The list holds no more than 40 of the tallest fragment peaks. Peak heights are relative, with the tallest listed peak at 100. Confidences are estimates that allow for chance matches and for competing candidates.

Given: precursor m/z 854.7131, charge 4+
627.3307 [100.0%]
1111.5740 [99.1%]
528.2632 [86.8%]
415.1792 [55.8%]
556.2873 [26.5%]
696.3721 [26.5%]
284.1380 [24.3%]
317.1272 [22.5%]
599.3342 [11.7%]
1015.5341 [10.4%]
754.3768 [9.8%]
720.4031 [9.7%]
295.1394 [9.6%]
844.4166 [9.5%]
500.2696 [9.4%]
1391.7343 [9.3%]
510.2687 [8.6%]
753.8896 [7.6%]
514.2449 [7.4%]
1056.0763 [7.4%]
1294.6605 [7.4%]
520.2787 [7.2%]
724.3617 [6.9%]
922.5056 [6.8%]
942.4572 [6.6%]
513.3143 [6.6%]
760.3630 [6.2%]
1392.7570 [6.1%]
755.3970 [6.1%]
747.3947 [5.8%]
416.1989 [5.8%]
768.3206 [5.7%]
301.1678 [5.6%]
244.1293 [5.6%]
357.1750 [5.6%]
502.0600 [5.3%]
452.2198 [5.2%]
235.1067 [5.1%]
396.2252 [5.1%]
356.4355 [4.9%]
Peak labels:
y10	1111.5740
y10^2+	556.2873
b3	317.1272
y7	844.4166
y12-NH3	1294.6605
y4	513.3143
b4	416.1989
int(DQI)	357.1750
int(QIGP)	396.2252
First choice: GC[+57.0215]VVGADIAVLNLVITQIGPNTVPGLTDDQIPR - low, 60%
Neutral mass: 3414.823 Da

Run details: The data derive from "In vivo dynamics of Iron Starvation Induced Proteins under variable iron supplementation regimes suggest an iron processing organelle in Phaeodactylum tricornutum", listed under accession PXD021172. The sample was taken from Phaeodactylum tricornutum. Sample conditions: material: cells. Digestion of the proteins employed trypsin. Acquisition was done on Q Exactive Plus.